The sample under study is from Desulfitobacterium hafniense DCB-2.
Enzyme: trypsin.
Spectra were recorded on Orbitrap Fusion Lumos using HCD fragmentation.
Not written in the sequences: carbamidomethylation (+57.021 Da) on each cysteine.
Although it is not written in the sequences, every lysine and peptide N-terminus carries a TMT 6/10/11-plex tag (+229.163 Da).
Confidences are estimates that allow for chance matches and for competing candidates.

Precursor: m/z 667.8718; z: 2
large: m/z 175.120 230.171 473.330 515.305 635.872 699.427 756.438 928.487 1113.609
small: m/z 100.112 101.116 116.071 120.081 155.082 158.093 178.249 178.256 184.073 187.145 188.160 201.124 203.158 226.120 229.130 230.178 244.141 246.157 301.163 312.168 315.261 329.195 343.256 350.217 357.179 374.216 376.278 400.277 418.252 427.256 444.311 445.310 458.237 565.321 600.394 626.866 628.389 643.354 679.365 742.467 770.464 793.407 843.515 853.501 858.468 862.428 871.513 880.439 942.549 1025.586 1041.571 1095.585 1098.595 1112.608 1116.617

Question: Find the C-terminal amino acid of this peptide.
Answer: Residue: arginine (R).

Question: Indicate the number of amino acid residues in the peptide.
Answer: The peptide is 11 residues long.

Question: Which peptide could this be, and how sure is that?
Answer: IGDIAATAM[Oxidation]AR
Certainty: confident

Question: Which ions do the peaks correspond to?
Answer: y1-NH3+ at 158.093 | y1+ at 175.120 | y2-NH3+ at 229.130 | tag ion at 230.171 | y2+ at 246.157 | a1+ at 315.261 | y3-CH4SO+ at 329.195 | b1+ at 343.256 | GDIA internal at 357.179 | b2+ at 400.277 | b3+ at 515.305 | a4+ at 600.394 | b4+ at 628.389 | precursor-CH4SO++ at 635.872 | y7-CH4SO+ at 643.354 | b5+ at 699.427 | a6+ at 742.467 | y8-CH4SO+ at 756.438 | b6+ at 770.464 | a7+ at 843.515 | b7-H2O+ at 853.501 | b7+ at 871.513 | y10-CH4SO+ at 928.487 | b8+ at 942.549 | b9-CH4SO+ at 1025.586

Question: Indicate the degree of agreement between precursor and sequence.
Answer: Compared with the calculated m/z (667.8686), the error amounts to +4.8 ppm.

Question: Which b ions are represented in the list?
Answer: b1, b2, b3, b4, b5, b6, b7 and b8.

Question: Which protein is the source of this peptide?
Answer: Ketose-bisphosphate aldolase (Dhaf_2625, B8FVE2), residues 56 to 66.

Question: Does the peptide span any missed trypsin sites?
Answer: There are none.